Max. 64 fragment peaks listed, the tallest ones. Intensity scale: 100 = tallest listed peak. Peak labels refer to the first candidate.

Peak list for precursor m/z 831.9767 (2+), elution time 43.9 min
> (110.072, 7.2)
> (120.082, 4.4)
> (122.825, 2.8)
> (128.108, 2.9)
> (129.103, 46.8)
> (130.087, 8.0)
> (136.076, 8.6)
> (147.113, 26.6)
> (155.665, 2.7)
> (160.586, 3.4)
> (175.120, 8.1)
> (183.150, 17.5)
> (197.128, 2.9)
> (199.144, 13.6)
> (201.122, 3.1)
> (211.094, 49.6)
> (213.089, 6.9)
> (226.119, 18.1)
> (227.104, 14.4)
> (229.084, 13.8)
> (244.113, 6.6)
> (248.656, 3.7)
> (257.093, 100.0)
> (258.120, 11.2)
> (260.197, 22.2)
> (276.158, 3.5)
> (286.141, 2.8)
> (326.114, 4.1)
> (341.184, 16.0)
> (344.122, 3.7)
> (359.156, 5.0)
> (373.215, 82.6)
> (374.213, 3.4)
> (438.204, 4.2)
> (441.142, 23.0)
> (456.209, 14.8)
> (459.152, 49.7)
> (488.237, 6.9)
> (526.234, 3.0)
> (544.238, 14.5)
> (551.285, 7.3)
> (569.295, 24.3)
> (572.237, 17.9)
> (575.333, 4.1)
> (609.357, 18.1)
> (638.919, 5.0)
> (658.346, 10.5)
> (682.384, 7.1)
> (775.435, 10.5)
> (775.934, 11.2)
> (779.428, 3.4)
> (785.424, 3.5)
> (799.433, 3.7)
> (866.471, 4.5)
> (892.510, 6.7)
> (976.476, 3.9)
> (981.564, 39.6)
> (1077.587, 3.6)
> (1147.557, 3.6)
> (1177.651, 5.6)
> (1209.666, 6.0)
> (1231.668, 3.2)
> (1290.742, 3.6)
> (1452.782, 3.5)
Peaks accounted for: 373.215 is y_3 | 129.103 is y_1-18 | 981.564 is y_9 | 147.113 is y_1 | 569.295 is b_5 | 183.150 is a_2 | 341.184 is internal-PDK | 456.209 is internal-PDKD | 775.934 is y_14^2 isotope | 658.346 is y_6 | 775.435 is y_14^2 | 130.087 is y_1-17 | 551.285 is b_5-18 | 682.384 is b_6 | 488.237 is y_4 | 892.510 is b_8 | 1209.666 is y_11 | 359.156 is internal-DKD | 1290.742 is b_12 | 276.158 is y_2 | 1452.782 is y_13 | 779.428 is b_7 | 286.141 is internal-GLD
Interpretation: IPDKDLPLLGLDPEK (90%)
Modified residues: none; Chemical formula: C76H127N17O24; Precursor error: +8.9 ppm; Share of listed intensity explained: 43%; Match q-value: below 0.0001; Neutral mass: 1661.939 Da

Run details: In terms of species, the sample is from Pyrococcus furiosus. The sample: material: His-tag affinity eluate from cell lysate; genotype: His-tagged rpoD (RNA polymerase subunit D); treatment: pulldown bait: His-tagged RNA polymerase; time: 12 hours growth; medium: half-strength SME with yeast extract, peptone, pyruvate; setting: 95 °C, anaerobic. Peptides were generated by digestion with trypsin. Spectra were acquired on Q Exactive HF.